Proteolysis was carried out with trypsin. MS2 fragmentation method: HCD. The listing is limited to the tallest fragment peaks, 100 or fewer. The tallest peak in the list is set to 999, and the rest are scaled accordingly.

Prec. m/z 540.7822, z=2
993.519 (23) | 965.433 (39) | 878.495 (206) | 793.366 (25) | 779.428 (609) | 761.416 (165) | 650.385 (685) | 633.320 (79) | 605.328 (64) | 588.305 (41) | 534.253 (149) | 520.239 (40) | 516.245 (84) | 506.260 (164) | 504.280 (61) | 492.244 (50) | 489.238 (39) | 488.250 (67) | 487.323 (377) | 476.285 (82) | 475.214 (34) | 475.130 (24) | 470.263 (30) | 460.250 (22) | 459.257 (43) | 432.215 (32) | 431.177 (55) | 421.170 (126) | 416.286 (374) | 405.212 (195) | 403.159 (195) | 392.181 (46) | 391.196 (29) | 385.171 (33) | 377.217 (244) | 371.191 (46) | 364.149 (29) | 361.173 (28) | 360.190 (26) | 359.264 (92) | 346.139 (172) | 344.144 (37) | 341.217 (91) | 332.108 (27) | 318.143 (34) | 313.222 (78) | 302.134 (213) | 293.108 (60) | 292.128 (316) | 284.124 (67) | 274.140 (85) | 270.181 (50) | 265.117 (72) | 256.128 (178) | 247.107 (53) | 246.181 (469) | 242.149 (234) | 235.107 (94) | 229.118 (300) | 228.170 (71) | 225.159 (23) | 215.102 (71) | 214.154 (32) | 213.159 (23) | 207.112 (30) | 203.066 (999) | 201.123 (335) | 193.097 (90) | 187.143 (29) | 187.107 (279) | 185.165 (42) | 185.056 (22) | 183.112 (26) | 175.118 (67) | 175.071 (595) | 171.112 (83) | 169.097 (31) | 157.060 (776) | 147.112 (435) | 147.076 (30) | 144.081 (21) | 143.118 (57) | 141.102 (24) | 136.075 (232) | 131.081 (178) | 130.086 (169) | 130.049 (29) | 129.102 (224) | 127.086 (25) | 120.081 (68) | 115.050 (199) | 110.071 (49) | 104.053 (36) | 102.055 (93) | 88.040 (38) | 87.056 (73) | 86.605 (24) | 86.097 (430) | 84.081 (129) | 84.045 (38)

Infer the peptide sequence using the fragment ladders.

Converting the precursor at m/z 540.7822 (2+) to neutral mass gives 1079.550 Da.

The y ions, taken from the C-terminus, build up from water plus a proton (19.018):
y1 147.112: +128.094 = K
y2 246.181: +99.069 = V
y3 359.264: +113.083 = L/I
y4 416.286: +57.022 = G
y5 487.323: +71.037 = A
y6 650.385: +163.062 = Y
y7 779.428: +129.043 = E
y8 878.495: +99.067 = V
y9 993.519: +115.024 = D
Last y -> MH+ (whole peptide): 87.04 = S

b series, N-terminal end first, starting from the mass of a proton (1.007):
b2 203.066: +202.059 = possibly A + M, or C + V, or D + S
b3 302.134: +99.068 = V
b4 431.177: +129.043 = E

Matched to SDVEYAGLVK, 1079.550 Da calc. Telling L from I takes more than these masses.

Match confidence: very strong
Fragment annotation:
84.045 → immonium E-H2O
84.081 → immonium K-NH3
86.097 → immonium L/I
88.040 → immonium D
102.055 → immonium E
129.102 → y1-H2O
130.086 → y1-NH3
136.075 → immonium Y
143.118 → int GL-CO
147.112 → y1
171.112 → int GL
175.071 → a2
185.056 → b2-H2O
185.165 → int LV-CO
187.107 → int DV-CO
201.123 → int VE-CO
203.066 → b2
207.112 → int YA-CO
213.159 → int LV
215.102 → int DV
228.170 → y2-H2O
229.118 → int VE
235.107 → int YA
242.149 → int AGL
246.181 → y2
270.181 → int GLV
274.140 → a3
284.124 → b3-H2O
292.128 → int YAG
302.134 → b3
341.217 → int AGLV
344.144 → int DVE
346.139 → int EYA-H2O
359.264 → y3
364.149 → int EYA
392.181 → int VEY
405.212 → int YAGL
416.286 → y4
421.170 → int EYAG
431.177 → b4
487.323 → y5
650.385 → y6
761.416 → y7-H2O
779.428 → y7
878.495 → y8
993.519 → y9